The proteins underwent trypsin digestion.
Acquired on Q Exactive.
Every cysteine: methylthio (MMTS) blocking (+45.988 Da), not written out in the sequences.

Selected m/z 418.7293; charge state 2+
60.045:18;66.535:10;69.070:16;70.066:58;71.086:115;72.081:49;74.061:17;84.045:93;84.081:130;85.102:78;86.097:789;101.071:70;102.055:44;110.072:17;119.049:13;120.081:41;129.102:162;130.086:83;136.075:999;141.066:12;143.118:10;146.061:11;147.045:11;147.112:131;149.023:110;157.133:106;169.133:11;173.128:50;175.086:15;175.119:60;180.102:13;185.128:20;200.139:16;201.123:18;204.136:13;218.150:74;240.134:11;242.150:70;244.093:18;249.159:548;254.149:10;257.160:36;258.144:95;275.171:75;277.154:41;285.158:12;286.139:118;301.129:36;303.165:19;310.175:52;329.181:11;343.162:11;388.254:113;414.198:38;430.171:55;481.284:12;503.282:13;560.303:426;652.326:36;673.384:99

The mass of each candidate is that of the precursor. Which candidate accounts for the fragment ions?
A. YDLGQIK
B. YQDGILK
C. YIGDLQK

(C)

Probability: 0.99
Fragment annotation: Y immonium 136.075, L/I immonium 86.097, a2 249.159, y5 560.303, y1-H2O 129.102, y1 147.112, K-NH3 immonium 84.081, IGD internal 286.139, y3 388.254, y6 673.384, y2-NH3 258.144, Q-NH3 immonium 84.045, y1-NH3 130.086, y2 275.171, LQ internal 242.150, Q immonium 101.071, b2 277.154, GDLQ internal 414.198, y2-H2O 257.160, y4 503.282